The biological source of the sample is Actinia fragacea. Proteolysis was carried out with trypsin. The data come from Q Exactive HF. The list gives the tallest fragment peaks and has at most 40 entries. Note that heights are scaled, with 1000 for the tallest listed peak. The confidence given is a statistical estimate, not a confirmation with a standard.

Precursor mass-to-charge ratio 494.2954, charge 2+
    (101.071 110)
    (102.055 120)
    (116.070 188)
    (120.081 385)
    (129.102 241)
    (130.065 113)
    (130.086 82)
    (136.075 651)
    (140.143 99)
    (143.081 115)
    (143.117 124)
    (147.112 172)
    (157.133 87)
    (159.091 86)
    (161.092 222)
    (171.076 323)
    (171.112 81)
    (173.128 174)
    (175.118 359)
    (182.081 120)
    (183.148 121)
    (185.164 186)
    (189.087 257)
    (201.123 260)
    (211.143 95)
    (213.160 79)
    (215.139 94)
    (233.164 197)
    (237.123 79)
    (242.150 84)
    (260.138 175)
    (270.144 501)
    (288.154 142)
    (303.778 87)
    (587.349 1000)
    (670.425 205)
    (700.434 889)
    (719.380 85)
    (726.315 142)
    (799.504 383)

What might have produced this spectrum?
STVIGLLER
How sure: near certain, 99%

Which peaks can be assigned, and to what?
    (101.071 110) ?
    (102.055 120) imm(E)
    (116.070 188) ?
    (120.081 385) ?
    (129.102 241) ?
    (130.065 113) ?
    (130.086 82) ?
    (136.075 651) ?
    (140.143 99) ?
    (143.081 115) ?
    (143.117 124) int IG-CO
    (147.112 172) ?
    (157.133 87) ?
    (159.091 86) ?
    (161.092 222) a2
    (171.076 323) b2-H2O
    (171.112 81) int IG
    (173.128 174) int TV-CO
    (175.118 359) y1
    (182.081 120) ?
    (183.148 121) ?
    (185.164 186) int VI-CO
    (189.087 257) b2
    (201.123 260) int TV
    (211.143 95) ?
    (213.160 79) int VI
    (215.139 94) ?
    (233.164 197) ?
    (237.123 79) ?
    (242.150 84) ?
    (260.138 175) ?
    (270.144 501) b3-H2O
    (288.154 142) b3
    (303.778 87) ?
    (587.349 1000) y5
    (670.425 205) ?
    (700.434 889) y6
    (719.380 85) ?
    (726.315 142) ?
    (799.504 383) y7

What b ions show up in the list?
b2 and b3.